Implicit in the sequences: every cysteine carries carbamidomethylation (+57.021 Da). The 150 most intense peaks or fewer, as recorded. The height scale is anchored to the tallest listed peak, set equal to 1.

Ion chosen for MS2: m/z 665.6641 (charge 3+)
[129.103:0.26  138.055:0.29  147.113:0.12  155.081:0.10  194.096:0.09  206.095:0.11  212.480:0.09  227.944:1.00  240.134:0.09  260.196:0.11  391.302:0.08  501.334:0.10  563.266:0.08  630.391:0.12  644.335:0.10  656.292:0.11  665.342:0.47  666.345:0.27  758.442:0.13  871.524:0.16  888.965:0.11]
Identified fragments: 147.113: y1, 260.196: y2, 501.334: y4, 630.391: y5, 758.442: y6, 871.524: y7, 888.965: y14 2+, 129.103: y1-H2O, 155.081: b2-CH4SO, 656.292: b6-CH4SO, 644.335: parent-CH4SO 3+
Suggested sequence: AM(+15.99)KDEEKM(+15.99)EIQELQLK
How sure: probable
Chemical formula: C83H143N21O31S2
Monoisotopic mass: 1993.9700 Da
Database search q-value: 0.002
Observed mass: 1993.970 Da
Order taken from the database: A1-M2, K3-E9, L13-Q14

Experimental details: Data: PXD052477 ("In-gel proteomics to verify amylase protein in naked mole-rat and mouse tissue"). Organisms in this study: Mus musculus and Heterocephalus glaber. Sample details: extract: in-gel tryptic digest. Digestion: trypsin. Data were collected with HCD fragmentation on Orbitrap Exploris 480.